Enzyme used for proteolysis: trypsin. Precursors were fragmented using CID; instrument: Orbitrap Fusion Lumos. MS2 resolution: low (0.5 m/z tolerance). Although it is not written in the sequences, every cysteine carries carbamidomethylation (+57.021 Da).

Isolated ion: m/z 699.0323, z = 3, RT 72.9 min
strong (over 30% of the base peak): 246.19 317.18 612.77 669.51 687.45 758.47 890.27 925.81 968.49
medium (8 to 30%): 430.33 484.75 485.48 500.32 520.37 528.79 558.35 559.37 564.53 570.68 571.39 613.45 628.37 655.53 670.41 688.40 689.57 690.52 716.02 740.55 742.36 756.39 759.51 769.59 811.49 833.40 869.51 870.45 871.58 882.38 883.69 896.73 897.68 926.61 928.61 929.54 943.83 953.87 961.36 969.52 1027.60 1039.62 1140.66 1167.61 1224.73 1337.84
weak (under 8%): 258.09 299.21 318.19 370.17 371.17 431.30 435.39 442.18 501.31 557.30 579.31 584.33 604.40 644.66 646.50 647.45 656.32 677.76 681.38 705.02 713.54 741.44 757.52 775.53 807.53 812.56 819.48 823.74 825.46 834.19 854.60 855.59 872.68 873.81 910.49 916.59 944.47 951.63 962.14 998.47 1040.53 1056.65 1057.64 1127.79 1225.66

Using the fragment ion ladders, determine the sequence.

Charge 3+ and m/z 699.0323 put the neutral mass of the precursor at 2094.075 Da.

For the y series, read from the C-terminus and start from water plus a proton (19.018):
y2 246.19: +227.17 = maybe A + R, or K/Q + V, or L/I + N; order not shown
y3 317.18: +70.99 = A
y4 430.33: +113.15 = L/I
y5 558.35: +128.02 = K/Q
y6 687.45: +129.10 = E
y7 758.47: +71.02 = A
y8 871.58: +113.11 = L/I
y9 928.61: +57.03 = G
y10 1056.65: +128.04 = K/Q
y11 1127.79: +71.14 = A
Whole peptide (MH+) minus the last y ion: 967.29 = a gap, not read here

The b-ion series, read from the N-terminus, with a start of 1.007 (one proton):
b? 442.18: +441.17 = a gap, not read here
b? 557.30: +115.12 = D
b? 628.37: +71.07 = A
b? 756.39: +128.02 = K/Q
b? 968.49: +212.10 = maybe D + P, or L/I + V; order not shown
b? 1167.61: +199.12 = maybe A + K/Q; order not shown
b? 1224.73: +57.12 = G
b? 1337.84: +113.11 = L/I

From these steps alone: <gap 441.17>DA(K/Q)<gap 212.10>A(K/Q)GLAE(K/Q)LA<gap 227.17>. L stands for leucine or isoleucine, which have the same mass.

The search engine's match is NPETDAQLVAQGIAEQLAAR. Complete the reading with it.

The gap of 441.17 is NPET, calculated 441.186.
The gap of 212.10 is LV, calculated 212.152.
The gap of 227.17 is AR, calculated 227.138.
Calculated mass 2094.071 Da; observed 2094.075 Da.

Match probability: 99%
Peak assignments:
- y2, 246.19
- y3-H2O, 299.21
- y3, 317.18
- y4, 430.33
- y4 M+1, 431.30
- b4, 442.18
- y10^2, 528.79
- b5, 557.30
- y5, 558.35
- y5 M+1, 559.37
- y11^2, 564.53
- b11^2, 584.33
- b12^2, 612.77
- b6, 628.37
- b13^2, 669.51
- y6, 687.45
- y6 M+1, 688.40
- b14^2, 705.02
- y7-H2O, 740.55
- b7, 756.39
- b7 M+1, 757.52
- y7, 758.47
- y7 M+1, 759.51
- b15^2, 769.59
- b16^2, 833.40
- y8-NH3, 854.60
- y8, 871.58
- y8 M+1, 872.68
- b17^2, 890.27
- y9-H2O, 910.49
- b18-H2O^2, 916.59
- b18^2, 925.81
- y9, 928.61
- y9 M+1, 929.54
- b19^2, 961.36
- b9, 968.49
- b9 M+1, 969.52
- b10 or y10-NH3, 1039.62
- y10, 1056.65
- y10 M+1, 1057.64
- y11, 1127.79
- b11, 1167.61
- b12, 1224.73
- b12 M+1, 1225.66
- b13, 1337.84